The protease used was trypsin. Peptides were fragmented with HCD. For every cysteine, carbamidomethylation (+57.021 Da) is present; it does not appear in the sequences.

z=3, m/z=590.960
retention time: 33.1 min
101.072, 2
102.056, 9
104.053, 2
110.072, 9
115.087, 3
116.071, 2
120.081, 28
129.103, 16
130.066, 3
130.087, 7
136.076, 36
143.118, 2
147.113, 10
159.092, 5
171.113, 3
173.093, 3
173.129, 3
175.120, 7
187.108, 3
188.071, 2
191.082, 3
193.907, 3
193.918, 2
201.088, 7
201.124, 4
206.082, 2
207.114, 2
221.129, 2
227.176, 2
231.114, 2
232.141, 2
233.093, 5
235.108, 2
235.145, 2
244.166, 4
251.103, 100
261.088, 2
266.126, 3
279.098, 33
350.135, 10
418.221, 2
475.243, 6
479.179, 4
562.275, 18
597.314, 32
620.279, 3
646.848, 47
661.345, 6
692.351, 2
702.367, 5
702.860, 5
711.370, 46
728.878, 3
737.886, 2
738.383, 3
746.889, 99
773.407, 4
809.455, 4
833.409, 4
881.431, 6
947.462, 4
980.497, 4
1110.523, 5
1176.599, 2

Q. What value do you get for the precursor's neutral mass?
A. 1769.858 Da, the result of (m/z minus 1.00728) times 3.

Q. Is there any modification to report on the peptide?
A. The answer is no.

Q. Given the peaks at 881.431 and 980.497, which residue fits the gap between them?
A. The distance between the peaks is 99.066, which fits the residue mass of valine (V), 99.068.

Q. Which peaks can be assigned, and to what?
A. 175.12 [y1 +R], 232.14 [y2 +G], 418.22 [y3 +W], 475.24 [y4 +G], 562.28 [y5 +S], 661.35 [y6 +V], 881.43 [y8 +GY], 980.50 [y9 +V], 597.31 [y11^2 +GR], 646.85 [y12^2 +V], 711.37 [y13^2 +E], 746.89 [y14^2 +A], 279.10 [b2 +DY], 350.14 [b3 +A], 479.18 [b4 +E], 947.46 [b9], 1110.52 [b10 +Y], 1176.60 [y11-17], 702.37 [y13-18^2], 702.86 [y13-17^2], 737.89 [y14-18^2], 738.38 [y14-17^2], 261.09 [b2-18], 251.10 [a2], 173.09 [int AE-28], 187.11 [int VS], 201.09 [int AE], 207.11 [int YA-28], 235.11 [int YA], 102.06 [imm(E)], 136.08 [imm(Y)], 159.09 [imm(W)]

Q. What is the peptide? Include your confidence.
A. DYAEVGRVGYVSGWGR [almost certain]

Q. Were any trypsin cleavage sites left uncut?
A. missed=1; after R7.

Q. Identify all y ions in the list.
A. y1, y2, y3, y4, y5, y6, y8, y9, y11, y12, y13 and y14.